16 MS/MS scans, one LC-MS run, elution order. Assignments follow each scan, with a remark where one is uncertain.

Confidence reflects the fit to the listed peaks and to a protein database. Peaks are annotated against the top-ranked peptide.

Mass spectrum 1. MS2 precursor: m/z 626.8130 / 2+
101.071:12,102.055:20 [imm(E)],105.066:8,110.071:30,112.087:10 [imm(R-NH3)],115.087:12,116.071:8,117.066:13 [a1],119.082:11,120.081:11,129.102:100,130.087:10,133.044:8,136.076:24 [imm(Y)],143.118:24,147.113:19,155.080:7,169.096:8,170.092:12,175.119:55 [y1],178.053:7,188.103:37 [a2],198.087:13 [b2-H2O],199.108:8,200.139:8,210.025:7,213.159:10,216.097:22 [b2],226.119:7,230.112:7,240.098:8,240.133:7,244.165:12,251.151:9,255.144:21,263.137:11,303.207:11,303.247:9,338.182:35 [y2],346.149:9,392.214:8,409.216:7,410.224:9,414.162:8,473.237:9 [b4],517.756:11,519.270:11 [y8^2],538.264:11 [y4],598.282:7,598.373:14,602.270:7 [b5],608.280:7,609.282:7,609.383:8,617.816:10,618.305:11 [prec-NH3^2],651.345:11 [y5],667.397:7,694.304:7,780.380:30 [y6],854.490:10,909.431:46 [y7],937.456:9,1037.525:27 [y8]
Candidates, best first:
1. (cam)-SAKEEIAEYR, likely

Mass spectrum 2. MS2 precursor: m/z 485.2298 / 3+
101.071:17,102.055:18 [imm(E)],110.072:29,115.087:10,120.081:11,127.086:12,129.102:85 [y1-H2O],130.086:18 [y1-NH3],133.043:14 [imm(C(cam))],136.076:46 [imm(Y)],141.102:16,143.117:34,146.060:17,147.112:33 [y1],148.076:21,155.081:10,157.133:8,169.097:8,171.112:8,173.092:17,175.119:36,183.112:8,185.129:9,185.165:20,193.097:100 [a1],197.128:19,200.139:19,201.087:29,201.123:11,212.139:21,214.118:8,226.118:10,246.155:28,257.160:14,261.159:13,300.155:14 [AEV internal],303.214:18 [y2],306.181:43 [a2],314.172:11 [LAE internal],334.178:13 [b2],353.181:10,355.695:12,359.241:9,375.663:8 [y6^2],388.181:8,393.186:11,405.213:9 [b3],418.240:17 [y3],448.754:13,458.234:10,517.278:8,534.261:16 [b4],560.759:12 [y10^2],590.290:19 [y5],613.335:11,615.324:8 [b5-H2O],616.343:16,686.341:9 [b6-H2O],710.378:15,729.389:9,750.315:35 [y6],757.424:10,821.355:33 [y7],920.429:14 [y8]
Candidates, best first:
1. (cam)-YLAEVAC(cam)GDDRK, likely

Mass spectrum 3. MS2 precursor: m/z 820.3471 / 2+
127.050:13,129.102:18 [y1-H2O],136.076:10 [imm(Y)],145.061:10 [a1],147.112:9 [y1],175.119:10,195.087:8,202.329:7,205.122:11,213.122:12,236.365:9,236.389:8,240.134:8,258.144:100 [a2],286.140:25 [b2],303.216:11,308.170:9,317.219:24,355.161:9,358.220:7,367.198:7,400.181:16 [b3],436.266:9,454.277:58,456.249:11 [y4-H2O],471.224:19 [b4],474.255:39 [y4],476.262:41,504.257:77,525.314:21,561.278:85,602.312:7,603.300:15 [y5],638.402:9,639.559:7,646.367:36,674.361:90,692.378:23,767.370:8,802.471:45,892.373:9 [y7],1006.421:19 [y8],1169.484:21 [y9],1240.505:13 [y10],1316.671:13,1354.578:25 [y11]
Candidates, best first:
1. (cam)-DINAYNC(cam)EEPTEK, possible
2. D(cam)INAYNC(cam)EEPTEK, unlikely
The doubt is over which residue is modified.

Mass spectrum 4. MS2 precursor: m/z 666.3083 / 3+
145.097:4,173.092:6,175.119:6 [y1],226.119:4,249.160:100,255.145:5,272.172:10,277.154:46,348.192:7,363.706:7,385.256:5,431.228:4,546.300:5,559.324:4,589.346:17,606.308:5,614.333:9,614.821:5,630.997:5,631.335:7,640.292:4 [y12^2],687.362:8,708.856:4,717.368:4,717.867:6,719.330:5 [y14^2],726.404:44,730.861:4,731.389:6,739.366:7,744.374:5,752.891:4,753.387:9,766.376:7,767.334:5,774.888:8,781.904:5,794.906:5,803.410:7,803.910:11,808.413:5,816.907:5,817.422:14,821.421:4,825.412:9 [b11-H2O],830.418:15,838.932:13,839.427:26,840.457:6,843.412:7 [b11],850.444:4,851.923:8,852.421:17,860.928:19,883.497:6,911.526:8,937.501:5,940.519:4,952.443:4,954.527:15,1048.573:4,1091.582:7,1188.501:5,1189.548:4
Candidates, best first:
1. GGAGGTRSAAGSSSGFHSWTR with an M+3 precursor, possible
2. M(ox)EDEGLWDMFVKDIPR, unlikely
Another sequence also explains some of the peaks.

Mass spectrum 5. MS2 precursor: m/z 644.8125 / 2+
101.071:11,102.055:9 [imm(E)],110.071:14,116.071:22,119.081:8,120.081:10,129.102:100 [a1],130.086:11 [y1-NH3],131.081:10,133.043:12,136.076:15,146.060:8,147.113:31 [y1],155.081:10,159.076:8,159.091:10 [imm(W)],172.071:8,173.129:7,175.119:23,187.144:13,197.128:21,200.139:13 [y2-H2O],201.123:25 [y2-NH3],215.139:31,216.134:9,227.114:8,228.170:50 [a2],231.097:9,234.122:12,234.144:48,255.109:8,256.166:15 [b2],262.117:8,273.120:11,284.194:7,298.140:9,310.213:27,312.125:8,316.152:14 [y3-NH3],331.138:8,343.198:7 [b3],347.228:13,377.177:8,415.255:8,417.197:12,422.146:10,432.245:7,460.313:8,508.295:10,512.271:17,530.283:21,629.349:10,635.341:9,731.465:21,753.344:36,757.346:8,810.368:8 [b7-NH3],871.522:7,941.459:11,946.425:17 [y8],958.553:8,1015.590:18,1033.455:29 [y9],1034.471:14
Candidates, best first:
1. (cam)-VVSPWNSEDAK, unlikely

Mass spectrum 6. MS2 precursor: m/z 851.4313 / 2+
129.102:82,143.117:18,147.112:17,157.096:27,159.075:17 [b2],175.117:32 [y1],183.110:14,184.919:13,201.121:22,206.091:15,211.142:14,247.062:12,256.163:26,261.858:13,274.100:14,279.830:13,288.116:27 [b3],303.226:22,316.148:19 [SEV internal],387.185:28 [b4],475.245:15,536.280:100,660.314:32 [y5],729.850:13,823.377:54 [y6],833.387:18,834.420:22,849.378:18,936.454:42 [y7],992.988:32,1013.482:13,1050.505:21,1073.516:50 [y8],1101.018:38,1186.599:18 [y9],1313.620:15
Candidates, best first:
1. ASEVQLHLYGQHYR with an M+1 precursor, confident

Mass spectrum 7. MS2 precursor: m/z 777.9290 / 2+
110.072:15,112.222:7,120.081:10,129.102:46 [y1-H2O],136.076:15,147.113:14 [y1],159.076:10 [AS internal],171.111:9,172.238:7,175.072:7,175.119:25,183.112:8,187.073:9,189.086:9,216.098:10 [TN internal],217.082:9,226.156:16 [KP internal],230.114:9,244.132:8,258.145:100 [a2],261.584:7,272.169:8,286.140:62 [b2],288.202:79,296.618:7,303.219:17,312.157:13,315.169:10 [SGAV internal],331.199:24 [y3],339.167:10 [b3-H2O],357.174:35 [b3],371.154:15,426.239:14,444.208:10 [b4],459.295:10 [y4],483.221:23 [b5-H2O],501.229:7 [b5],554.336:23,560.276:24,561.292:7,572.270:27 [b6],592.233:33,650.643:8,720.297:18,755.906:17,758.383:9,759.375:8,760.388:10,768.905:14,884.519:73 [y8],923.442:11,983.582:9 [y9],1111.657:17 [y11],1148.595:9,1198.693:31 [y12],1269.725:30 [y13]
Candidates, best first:
1. (cam)-DLASGAVPTNLKPSK, likely
2. D(cam)LASGAVPTNLKPSK, unlikely
The doubt is over which residue is modified.

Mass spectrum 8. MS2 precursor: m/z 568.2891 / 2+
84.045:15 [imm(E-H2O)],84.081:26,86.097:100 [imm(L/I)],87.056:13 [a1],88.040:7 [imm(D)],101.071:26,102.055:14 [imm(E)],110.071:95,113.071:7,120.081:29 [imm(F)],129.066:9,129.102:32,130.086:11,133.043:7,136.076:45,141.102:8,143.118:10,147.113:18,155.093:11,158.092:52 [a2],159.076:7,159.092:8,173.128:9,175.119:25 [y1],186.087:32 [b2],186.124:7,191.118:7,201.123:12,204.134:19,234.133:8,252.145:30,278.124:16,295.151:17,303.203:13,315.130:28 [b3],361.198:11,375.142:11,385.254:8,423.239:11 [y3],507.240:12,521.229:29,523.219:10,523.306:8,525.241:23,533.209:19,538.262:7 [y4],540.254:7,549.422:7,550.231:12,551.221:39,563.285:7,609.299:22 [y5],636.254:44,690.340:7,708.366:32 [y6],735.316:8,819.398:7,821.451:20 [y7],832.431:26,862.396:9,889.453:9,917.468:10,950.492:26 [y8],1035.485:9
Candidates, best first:
1. (cam)-GAEIVADTFR, likely

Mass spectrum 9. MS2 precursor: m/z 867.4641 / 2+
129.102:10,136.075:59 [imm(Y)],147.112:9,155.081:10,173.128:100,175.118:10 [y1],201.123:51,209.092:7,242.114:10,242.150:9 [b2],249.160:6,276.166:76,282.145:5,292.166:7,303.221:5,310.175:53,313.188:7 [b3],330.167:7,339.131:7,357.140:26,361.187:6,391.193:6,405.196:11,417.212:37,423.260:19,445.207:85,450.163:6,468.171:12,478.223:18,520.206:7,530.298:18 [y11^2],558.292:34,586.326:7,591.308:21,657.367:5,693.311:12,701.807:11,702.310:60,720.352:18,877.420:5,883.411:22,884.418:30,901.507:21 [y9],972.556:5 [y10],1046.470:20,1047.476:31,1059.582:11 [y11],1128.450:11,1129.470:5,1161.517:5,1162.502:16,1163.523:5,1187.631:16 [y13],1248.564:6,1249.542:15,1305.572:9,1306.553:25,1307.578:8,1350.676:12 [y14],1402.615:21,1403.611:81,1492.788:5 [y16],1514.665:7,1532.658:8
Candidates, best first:
1. LQAAYGASAPSVTSAALR, likely

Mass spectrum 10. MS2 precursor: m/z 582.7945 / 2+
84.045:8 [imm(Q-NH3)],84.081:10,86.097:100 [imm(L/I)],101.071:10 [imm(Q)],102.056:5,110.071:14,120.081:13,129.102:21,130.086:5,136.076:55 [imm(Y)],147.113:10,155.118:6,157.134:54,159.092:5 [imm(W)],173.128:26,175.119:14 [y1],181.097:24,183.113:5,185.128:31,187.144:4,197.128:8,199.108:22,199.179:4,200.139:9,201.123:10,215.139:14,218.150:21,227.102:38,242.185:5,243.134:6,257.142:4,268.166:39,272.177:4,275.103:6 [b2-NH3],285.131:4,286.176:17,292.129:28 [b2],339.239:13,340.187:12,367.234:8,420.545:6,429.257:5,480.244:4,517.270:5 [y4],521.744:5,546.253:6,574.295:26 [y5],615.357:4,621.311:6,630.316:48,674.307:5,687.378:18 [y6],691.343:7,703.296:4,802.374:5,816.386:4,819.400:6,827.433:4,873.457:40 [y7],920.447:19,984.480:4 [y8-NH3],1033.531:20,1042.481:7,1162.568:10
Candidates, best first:
1. YQWIGLNDR, confident

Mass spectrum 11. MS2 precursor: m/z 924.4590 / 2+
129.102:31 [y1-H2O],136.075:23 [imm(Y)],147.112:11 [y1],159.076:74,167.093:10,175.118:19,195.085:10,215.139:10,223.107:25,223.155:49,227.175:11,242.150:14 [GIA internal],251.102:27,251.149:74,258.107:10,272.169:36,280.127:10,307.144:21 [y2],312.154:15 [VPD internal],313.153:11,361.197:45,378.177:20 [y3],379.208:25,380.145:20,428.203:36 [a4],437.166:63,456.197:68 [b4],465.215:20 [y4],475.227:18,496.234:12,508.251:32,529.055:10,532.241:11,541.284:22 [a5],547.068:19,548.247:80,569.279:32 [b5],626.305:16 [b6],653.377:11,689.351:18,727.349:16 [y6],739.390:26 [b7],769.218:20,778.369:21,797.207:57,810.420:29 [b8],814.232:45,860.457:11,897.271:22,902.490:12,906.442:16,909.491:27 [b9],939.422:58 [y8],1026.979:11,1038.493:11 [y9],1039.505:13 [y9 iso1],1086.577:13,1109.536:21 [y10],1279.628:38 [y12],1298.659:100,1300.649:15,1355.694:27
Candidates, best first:
1. GFGH(cam)IGIAVPDVYSAC(cam)K, possible
2. (cam)-GFGHIGIAVPDVYSAC(cam)K, unlikely
The doubt is over which residue is modified.

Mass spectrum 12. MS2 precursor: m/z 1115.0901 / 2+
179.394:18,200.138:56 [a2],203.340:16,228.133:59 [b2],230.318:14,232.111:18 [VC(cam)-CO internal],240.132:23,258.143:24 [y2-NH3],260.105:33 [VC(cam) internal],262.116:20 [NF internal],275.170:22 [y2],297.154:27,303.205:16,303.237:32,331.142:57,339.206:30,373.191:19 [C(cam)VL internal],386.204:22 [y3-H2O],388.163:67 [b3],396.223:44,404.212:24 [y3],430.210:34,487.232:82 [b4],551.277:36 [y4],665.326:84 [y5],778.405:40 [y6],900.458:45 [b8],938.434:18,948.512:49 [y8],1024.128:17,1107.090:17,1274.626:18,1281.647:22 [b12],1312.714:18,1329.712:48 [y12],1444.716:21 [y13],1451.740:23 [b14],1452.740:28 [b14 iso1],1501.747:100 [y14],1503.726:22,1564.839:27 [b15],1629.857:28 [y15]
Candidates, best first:
1. (cam)-AVC(cam)VLKGDGPVQGIINFEQK, likely

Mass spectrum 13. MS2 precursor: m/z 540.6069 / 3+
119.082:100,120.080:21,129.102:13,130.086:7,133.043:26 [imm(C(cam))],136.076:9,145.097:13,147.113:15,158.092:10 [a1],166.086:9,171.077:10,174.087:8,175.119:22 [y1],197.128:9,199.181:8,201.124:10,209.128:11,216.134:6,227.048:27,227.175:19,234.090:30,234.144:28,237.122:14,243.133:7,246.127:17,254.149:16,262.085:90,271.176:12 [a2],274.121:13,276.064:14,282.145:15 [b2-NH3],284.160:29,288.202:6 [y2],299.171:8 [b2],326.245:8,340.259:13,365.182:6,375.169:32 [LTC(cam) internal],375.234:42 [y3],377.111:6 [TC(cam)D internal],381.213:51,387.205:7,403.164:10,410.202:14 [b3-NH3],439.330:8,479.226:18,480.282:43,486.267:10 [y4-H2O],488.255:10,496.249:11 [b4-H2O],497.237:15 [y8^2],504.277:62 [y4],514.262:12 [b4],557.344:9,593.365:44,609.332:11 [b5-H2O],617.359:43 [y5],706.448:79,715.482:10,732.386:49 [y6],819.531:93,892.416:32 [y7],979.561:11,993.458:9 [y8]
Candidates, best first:
1. (cam)-QLQSLTC(cam)DLESLR, likely

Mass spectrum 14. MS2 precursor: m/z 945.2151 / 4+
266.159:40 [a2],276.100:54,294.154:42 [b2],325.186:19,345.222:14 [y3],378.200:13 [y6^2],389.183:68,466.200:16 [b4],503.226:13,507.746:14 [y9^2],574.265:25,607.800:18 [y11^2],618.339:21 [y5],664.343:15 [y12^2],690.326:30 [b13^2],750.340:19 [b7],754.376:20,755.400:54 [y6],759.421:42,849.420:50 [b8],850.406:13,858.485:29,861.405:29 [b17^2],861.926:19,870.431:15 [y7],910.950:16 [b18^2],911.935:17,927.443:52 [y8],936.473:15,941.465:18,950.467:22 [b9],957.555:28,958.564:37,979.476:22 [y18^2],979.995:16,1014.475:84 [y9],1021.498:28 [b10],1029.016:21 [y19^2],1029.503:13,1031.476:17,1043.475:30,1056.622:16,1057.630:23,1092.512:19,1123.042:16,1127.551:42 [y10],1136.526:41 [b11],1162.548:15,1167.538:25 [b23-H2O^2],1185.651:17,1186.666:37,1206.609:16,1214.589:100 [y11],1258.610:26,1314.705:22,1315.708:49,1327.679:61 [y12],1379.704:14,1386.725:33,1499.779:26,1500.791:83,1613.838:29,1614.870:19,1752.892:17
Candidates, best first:
1. H(cam)VGDLGNVTADKDGVADVSIEDSVISLSGDHC(cam)IIGR, possible
2. (cam)-HVGDLGNVTADKDGVADVSIEDSVISLSGDHC(cam)IIGR, unlikely
The doubt is over which residue is modified.

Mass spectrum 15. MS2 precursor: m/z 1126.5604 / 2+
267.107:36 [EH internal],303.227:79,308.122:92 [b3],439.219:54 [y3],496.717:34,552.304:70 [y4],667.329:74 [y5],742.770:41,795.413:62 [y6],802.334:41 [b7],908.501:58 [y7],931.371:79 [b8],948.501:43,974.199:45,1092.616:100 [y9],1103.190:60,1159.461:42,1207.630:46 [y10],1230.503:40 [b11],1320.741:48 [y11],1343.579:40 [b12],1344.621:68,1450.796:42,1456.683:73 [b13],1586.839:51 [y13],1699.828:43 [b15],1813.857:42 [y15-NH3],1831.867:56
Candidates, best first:
1. SGYIDEHELDALLKDLYEK with an M+1 precursor, confident

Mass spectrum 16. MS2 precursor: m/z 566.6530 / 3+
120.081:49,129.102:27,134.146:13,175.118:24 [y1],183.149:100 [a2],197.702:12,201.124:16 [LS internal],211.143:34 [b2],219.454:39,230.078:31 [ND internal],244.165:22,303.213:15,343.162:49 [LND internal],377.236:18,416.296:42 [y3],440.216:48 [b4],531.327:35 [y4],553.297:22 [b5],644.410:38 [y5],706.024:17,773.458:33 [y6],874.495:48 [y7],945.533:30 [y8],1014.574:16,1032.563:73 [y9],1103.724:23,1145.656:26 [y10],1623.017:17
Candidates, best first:
1. PLNDLLSATELDKIR, confident

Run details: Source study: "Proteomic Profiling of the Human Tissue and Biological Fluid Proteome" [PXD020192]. Sample species: Homo sapiens. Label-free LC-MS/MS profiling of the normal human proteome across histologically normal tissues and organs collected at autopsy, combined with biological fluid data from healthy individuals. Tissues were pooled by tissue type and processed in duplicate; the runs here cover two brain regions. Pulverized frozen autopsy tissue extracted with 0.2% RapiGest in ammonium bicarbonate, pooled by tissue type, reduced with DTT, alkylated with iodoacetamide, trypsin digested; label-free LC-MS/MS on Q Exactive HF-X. The peptides come from proteins digested with trypsin. The technique used to fragment the peptides was HCD.